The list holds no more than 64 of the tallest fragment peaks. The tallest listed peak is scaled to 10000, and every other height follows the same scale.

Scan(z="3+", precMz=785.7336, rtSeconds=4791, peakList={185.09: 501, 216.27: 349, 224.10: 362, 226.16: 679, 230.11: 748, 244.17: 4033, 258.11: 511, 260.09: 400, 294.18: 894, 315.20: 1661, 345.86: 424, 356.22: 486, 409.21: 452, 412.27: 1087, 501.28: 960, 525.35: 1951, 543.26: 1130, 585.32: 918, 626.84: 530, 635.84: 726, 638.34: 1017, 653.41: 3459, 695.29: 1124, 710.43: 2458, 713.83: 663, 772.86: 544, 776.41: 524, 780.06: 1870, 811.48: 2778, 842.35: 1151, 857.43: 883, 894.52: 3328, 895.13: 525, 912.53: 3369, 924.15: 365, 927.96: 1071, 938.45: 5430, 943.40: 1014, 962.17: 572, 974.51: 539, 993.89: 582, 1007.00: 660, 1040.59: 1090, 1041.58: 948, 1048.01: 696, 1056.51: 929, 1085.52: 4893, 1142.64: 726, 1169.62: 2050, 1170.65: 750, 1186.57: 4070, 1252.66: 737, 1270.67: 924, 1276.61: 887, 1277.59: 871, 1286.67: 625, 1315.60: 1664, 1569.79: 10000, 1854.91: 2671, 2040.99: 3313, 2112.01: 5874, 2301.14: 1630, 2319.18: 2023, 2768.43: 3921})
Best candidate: RVGVLQGTTQETFGNEHWAPK, very high
Mods: none | Precursor error: +0.9 ppm | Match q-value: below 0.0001 | Precursor neutral mass: 2354.179 Da
Fragment ions:
244.17,y2
315.20,y3
501.28,y4
638.34,y5
938.45,y8
1085.52,y9
543.26,y9++
1186.57,y10
1315.60,y11
772.86,y13++
412.27,b4
525.35,b5
653.41,b6
710.43,b7
811.48,b8
912.53,b9
1040.59,b10
1169.62,b11
585.32,b11++
1270.67,b12
635.84,b12++
1854.91,b17
927.96,b17++
2040.99,b18
2112.01,b19
1056.51,b19++
226.16,y2-H2O
713.83,y12-NH3++
894.52,b9-H2O
1252.66,b12-H2O
626.84,b12-H2O++
1048.01,b19-NH3++
780.06,prec-NH3+++
230.11,int. TQ
258.11,int. QE

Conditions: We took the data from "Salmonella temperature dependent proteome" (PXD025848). Origin (species): Salmonella enterica subsp. enterica serovar Typhimurium str. 14028S. Sample conditions: strain: 14028s (NCTC 12023); genotype: wild type; material: whole cell lysate; treatment: growth temperature 20 °C; medium: LB medium. Enzyme used for proteolysis: trypsin. MS/MS acquired on Q Exactive.